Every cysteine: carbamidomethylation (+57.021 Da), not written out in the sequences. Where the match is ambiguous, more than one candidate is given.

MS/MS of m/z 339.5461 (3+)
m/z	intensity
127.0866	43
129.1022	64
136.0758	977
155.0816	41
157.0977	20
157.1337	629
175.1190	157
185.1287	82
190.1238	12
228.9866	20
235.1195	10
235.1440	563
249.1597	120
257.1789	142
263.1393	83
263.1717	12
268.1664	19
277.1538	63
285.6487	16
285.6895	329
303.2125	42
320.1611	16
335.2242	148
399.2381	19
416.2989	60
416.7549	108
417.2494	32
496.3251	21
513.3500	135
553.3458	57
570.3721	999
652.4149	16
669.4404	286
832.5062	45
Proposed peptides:
1) ALYVGPLKR - 0.99
PTMs: none
Calculated monoisotopic mass: 1015.6179 Da
Bonds covered: 7 of 8
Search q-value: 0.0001
Measured neutral mass: 1015.616 Da
Order taken from the database: A1-L2
Assigned peaks:
- 570.3721: y5
- 136.0758: Y immonium
- 157.1337: a2
- 235.1440: int. YV-CO
- 285.6895: y5++
- 669.4404: y6
- 175.1190: y1
- 335.2242: y6++
- 257.1789: y4++
- 513.3500: y4
- 249.1597: int. LY-CO
- 416.7549: y7++
- 263.1393: int. YV
- 185.1287: b2
- 129.1022: int. VG-CO
- 277.1538: int. LY
- 416.2989: y3
- 553.3458: y5-NH3
- 832.5062: y7
- 127.0866: int. GP-CO
- 303.2125: y2
- 155.0816: int. GP
- 496.3251: y4-NH3
- 157.0977: int. VG
- 268.1664: int. GPL
- 320.1611: int. YVG
- 652.4149: y6-NH3

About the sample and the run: Experimental condition: organism: Metallosphaera javensis; material: whole cells; treatment: none (host monoculture). Peptides were produced with trypsin as the protease. Measured on Orbitrap Exploris 480 (HCD).